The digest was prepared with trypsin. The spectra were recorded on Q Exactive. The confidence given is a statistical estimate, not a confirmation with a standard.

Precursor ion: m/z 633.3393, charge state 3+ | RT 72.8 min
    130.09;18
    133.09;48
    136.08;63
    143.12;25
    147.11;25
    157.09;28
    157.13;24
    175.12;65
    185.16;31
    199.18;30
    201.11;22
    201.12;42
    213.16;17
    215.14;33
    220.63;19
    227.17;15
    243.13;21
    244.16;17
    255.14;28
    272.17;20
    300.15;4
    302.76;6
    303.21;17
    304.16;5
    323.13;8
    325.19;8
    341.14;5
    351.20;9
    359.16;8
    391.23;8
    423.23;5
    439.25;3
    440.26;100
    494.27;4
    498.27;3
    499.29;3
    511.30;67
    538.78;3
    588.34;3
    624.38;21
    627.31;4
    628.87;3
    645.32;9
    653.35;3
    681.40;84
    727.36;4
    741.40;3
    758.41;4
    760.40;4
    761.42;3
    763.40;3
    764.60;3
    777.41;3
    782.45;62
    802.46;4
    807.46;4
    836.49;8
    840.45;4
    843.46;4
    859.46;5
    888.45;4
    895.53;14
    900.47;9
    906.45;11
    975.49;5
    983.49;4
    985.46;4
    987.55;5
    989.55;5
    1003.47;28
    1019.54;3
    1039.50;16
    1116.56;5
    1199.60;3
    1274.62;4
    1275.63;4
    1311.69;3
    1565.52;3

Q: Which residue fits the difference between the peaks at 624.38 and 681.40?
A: Taking the difference yields 57.02, in agreement with glycine (G), residue mass 57.02.

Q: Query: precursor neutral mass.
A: 1896.996 Da; that is (m/z − 1.00728) times 3.

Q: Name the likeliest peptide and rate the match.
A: DN(deam)KPLGTFELTGIAPAPR (very likely)

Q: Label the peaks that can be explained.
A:
175.12: y1+
272.17: y2+
440.26: y4+
220.63: y4++
511.30: y5+
624.38: y6+
681.40: y7+
782.45: y8+
895.53: y9+
359.16: b3+
727.36: b7+
1003.47: b9+
1116.56: b10+
1274.62: b12+
255.14: y2-NH3+
423.23: y4-NH3+
494.27: y5-NH3+
1311.69: y13-H2O+
761.42: y15-H2O++
341.14: b3-H2O+
985.46: b9-H2O+
1199.60: b11-H2O+
215.14: int(LT)
243.13: int(EL)
645.32: int(PLGTFE)
1275.63: b12+ iso1

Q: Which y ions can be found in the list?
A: y1, y2, y4, y5, y6, y7, y8 and y9.

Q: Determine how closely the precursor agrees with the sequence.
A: With a calculated m/z of 633.3388, the error comes to +0.8 ppm.